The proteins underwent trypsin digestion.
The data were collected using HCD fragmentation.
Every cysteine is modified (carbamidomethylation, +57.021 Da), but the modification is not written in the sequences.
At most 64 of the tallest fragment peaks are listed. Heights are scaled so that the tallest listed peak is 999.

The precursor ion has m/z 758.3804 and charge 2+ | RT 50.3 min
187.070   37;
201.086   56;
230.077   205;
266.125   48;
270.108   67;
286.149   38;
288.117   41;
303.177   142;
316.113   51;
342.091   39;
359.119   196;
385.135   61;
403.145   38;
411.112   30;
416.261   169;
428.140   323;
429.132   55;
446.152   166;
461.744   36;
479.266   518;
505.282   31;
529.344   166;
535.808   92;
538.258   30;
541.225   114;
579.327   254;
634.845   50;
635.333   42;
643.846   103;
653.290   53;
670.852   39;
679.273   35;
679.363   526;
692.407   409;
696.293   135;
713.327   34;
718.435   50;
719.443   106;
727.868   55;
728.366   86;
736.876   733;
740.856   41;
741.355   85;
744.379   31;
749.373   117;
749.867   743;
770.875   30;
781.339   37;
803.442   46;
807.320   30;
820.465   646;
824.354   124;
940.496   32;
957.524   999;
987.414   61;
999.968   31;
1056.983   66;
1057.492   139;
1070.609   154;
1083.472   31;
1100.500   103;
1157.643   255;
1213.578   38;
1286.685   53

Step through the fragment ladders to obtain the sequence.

The precursor, m/z 758.3804 with charge state 2+, has neutral mass 1514.746 Da.

y series, reading in from the C-terminus, initial value water plus a proton (19.018):
y2 303.177: +284.159 = a gap that may be Q + R (this step gives no order)
y3 416.261: +113.084 = L/I
y4 529.344: +113.083 = L/I
y5 692.407: +163.063 = Y
y6 820.465: +128.058 = Q
y7 957.524: +137.059 = H
y8 1070.609: +113.085 = L/I
y9 1157.643: +87.034 = S
y10 1286.685: +129.042 = E
Intact peptide (MH+) less the final y ion: 229.07 = a gap that may be D + N (this step gives no order)

b ladder from the N-terminus, baseline proton = 1.007:
b2 230.077: +229.070 = a gap that may be D + N (this step gives no order)
b3 359.119: +129.042 = E
b4 446.152: +87.033 = S
b6 696.293: +250.141 = a gap that may be H + L/I (this step gives no order)
b7 824.354: +128.061 = Q
b8 987.414: +163.060 = Y
b9 1100.500: +113.086 = L/I
b10 1213.578: +113.078 = L/I
Mass difference, last b ion to MH+ minus H2O: 284.16 = a gap that may be Q + R (this step gives no order)

Sequence with mass gaps: [gap 229.070]ESLHQYLL[gap 284.159]. Mass does not tell L from I, so L stands for either.

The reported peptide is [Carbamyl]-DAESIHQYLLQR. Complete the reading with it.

The gap of 229.070 is [Carbamyl]-DA, calculated 229.070.
The gap of 284.159 is QR, calculated 284.160.
The whole peptide comes to 1514.748 Da, against 1514.746 measured.

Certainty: firm
Matched peaks: 303.177 (y2), 416.261 (y3), 529.344 (y4), 692.407 (y5), 820.465 (y6), 957.524 (y7), 479.266 (y7(2+)), 1070.609 (y8), 535.808 (y8(2+)), 1157.643 (y9), 579.327 (y9(2+)), 1286.685 (y10), 643.846 (y10(2+)), 679.363 (y11(2+)), 230.077 (b2), 359.119 (b3), 446.152 (b4), 696.293 (b6), 824.354 (b7), 987.414 (b8), 1100.500 (b9), 1213.578 (b10), 286.149 (y2-NH3), 803.442 (y6-NH3), 940.496 (y7-NH3), 634.845 (y10-H2O(2+)), 635.333 (y10-NH3(2+)), 670.852 (y11-NH3(2+)), 428.140 (b4-H2O), 541.225 (b5-H2O), 807.320 (b7-NH3), 1083.472 (b9-NH3), 749.373 (parent-H2O(2+)), 749.867 (parent-NH3(2+)), 201.086 (internal AE), 266.125 (internal HQ), 270.108 (internal AES-H2O), 288.117 (internal AES)